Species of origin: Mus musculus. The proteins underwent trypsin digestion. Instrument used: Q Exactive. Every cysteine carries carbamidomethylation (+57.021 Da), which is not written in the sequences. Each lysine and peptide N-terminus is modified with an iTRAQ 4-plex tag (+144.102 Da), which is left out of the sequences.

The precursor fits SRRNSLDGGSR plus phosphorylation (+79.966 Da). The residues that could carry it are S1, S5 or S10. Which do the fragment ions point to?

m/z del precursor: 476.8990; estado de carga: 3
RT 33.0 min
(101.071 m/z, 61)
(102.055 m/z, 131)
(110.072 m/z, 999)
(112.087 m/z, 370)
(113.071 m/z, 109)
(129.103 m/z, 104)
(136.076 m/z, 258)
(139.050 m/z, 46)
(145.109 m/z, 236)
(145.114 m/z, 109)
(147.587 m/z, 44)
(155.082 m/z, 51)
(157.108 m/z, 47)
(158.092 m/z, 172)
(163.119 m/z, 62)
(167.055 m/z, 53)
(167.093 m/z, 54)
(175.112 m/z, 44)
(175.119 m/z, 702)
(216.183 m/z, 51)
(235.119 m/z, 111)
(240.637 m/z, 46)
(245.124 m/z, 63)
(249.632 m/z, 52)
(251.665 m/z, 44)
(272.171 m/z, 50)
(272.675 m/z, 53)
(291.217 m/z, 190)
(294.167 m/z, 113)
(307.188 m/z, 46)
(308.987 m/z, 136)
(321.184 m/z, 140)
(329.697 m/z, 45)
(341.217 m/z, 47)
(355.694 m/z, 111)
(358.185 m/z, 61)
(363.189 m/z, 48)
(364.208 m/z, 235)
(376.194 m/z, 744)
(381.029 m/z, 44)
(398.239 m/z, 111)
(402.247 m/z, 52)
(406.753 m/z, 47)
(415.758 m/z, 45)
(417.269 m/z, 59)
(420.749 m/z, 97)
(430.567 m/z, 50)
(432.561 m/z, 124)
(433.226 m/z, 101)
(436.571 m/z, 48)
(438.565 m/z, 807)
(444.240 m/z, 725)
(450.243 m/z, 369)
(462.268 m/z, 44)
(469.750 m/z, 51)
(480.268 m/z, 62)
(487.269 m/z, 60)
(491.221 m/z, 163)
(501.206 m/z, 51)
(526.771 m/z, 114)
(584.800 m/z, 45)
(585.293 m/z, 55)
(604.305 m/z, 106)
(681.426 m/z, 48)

The site is S5: SRRNS[+79.9663]LDGGSR. The observation of b3^2+ at 272.675 and b4^2+ at 329.697 is consistent with S5 and inconsistent with S1. Compatible with y4 at 376.194, y5 at 491.221 and y6 at 604.305: S5. Not compatible: S10.

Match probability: 0.95
Assignments: {"y4": 376.194, "prec-H3PO4^3+": 444.240, "y1": 175.119, "immonium R-NH3": 112.087, "cleaved tag": 145.109, "b5-H3PO4^2+": 364.208, "y1-NH3": 158.092, "y5": 491.221, "b4-NH3^2+": 321.184, "y6": 604.305, "b6-H3PO4^2+": 420.749, "y2-NH3": 245.124, "y4-H2O": 358.185, "b3^2+": 272.675, "y1-H2O": 157.108, "b4^2+": 329.697}